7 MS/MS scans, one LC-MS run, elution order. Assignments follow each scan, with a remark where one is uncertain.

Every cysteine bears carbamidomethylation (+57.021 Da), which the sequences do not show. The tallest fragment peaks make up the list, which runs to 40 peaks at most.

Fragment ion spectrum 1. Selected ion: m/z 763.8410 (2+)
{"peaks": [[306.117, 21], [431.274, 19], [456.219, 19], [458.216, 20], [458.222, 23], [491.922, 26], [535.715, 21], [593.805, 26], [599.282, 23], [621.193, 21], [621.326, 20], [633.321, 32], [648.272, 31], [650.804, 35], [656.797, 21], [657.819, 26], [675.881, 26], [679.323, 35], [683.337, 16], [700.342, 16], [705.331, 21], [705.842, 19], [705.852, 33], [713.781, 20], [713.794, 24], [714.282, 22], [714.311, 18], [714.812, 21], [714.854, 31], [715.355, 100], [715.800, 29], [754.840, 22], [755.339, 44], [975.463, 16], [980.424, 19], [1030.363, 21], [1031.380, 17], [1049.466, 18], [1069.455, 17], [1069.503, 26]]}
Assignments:
b4 458.222
y11++ 599.282
internal-PS[+79.9663]SPGD 621.193
y6 621.326
y12-NH3++ 648.272
y12++ 656.797
y13++ 714.311
y13++ 13C 714.812
p-H3PO4++ 714.854
p-H2O++ 754.840
p-NH3++ 755.339
b10-H3PO4 980.424
y10 1069.455
Possible identities:
- VDDKPS[+79.9663]SPGDSSKK	0.45
- VDDKPSS[+79.9663]PGDSSKK	0.35
- VDDKPSSPGDS[+79.9663]SKK	0.05
Positional isomers that this scan does not fully resolve.

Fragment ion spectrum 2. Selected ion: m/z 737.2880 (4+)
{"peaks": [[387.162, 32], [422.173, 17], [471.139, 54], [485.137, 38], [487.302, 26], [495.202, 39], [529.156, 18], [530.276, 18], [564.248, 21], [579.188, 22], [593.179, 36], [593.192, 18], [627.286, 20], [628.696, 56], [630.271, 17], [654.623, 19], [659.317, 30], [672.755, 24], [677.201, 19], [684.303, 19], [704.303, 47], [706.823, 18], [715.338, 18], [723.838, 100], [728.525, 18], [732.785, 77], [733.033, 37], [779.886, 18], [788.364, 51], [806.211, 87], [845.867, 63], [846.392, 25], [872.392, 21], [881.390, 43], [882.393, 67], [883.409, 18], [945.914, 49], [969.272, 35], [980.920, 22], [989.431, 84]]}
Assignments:
b7++ 485.137
y4 487.302
y9++ 530.276
y14+++ 564.248
b5-H3PO4 579.188
b9++ 593.179
b10++ 628.696
y11++ 659.317
b11-H2O++ 677.201
y12++ 723.838
p-H2O++++ 732.785
p-NH3++++ 733.033
y13++ 788.364
b6 806.211
y14++ 845.867
y15-H2O++ 872.392
y15++ 881.390
y16++ 945.914
b7 969.272
y17-NH3++ 980.920
y17++ 989.431
Possible identities:
- GRS[+79.9663]T[+79.9663]DEYSEADEEEEEEEGKPSRK	0.90
Mass error: +3.5 ppm
Bond coverage: 10 of 23

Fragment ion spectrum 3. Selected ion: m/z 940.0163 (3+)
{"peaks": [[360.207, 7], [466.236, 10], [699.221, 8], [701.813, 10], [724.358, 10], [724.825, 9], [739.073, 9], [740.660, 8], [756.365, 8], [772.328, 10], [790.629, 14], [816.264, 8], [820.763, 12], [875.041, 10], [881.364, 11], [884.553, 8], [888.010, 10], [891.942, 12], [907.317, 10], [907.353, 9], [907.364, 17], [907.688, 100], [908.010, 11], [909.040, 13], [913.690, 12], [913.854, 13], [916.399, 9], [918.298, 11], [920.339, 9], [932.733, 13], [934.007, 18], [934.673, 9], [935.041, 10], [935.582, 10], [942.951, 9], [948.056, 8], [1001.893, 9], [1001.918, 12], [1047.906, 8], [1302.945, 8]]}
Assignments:
p-H3PO4+++ 907.353
p-H2O+++ 934.007
y21++ 1302.945
Possible identities:
- GRS[+79.9663]TDEYSEADEEEEEEEGKPS[+79.9663]R	0.20
- GRSTDEYS[+79.9663]EADEEEEEEEGKPS[+79.9663]R	0.15
- GRST[+79.9663]DEYSEADEEEEEEEGKPS[+79.9663]R	0.10
Positional isomers that this scan does not fully resolve.

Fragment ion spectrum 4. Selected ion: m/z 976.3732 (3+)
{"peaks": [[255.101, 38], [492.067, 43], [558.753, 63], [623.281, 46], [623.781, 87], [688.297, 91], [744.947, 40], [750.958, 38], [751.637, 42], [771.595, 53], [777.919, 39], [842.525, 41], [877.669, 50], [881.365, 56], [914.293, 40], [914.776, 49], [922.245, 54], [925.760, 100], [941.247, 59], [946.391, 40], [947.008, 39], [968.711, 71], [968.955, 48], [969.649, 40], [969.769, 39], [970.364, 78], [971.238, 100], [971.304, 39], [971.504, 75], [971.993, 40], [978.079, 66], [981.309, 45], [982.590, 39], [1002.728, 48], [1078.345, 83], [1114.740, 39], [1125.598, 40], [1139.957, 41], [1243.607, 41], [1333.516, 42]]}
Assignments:
b9++ 558.753
b10++ 623.281
b14++ 881.365
p-H2O+++ 970.364
Possible identities:
- KKVEEEDEEEEEEEEEEEEEEDE	0.60

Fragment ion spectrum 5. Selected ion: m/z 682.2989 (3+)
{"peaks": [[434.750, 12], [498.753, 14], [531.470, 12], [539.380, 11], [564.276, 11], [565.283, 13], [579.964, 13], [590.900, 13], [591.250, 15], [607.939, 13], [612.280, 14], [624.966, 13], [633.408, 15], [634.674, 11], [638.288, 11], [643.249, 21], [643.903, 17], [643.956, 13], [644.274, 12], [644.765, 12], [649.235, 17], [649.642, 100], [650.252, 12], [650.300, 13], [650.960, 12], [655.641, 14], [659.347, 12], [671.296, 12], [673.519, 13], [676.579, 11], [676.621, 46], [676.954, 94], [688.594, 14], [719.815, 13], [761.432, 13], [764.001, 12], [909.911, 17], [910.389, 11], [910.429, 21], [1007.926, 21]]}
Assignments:
b8++ 498.753
b9++ 564.276
p-H3PO4+++ 649.642
p-NH3+++ 676.621
p-NH3+++ 13C 676.954
y16-H3PO4++ 909.911
y15++ 910.389
Possible identities:
- KPDREEIQMS[+79.9663]NMGSNTK	0.45
- KPDREEIQMSNMGS[+79.9663]NTK	0.30
- KPDREEIQMSNMGSNT[+79.9663]K	0.10
Positional isomers that this scan does not fully resolve.

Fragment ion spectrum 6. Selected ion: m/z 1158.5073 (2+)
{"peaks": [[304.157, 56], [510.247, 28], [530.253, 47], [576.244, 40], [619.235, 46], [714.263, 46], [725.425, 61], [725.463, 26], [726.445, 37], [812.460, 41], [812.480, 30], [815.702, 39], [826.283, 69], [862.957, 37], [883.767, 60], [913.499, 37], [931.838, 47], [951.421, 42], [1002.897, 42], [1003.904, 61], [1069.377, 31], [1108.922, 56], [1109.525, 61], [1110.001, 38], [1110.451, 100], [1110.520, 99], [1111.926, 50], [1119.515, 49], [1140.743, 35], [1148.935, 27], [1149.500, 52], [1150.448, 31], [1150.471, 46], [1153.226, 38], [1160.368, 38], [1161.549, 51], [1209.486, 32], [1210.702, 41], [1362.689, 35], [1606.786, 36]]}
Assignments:
y7 725.425
y8 812.460
b8 826.283
y9 913.499
p-H3PO4++ 1109.525
p-H2O++ 1149.500
Possible identities:
- GSDNSSYDEALS[+79.9663]PTSPGPLSVR	0.55

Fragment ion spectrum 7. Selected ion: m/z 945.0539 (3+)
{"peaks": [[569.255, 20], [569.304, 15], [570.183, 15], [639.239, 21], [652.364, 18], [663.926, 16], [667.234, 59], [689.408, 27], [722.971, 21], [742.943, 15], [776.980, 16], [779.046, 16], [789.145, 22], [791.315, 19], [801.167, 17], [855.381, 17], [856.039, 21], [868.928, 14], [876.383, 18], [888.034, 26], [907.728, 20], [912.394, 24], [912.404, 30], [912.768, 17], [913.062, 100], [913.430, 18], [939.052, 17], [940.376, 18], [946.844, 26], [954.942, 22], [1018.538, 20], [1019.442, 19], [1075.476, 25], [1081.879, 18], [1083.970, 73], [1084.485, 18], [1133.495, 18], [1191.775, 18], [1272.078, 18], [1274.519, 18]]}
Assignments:
b6-H3PO4 569.255
a6 639.239
b6 667.234
p-H3PO4+++ 912.394
p-H2O+++ 939.052
y18++ 1019.442
y19++ 1083.970
y20++ 1133.495
y22++ 1274.519
Possible identities:
- GDLS[+79.9663]DVEEEEEEEMDVDEATGAVKK	0.60

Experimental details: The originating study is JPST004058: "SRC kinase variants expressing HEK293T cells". The biological source of the sample is Homo sapiens. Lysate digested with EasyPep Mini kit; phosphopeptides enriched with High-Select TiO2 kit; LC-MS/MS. Sample conditions: strain: HEK293T; material: cell lysate; extract: TiO2 phosphopeptide enrichment; genotype: GFP only (control). Protein cleavage by trypsin.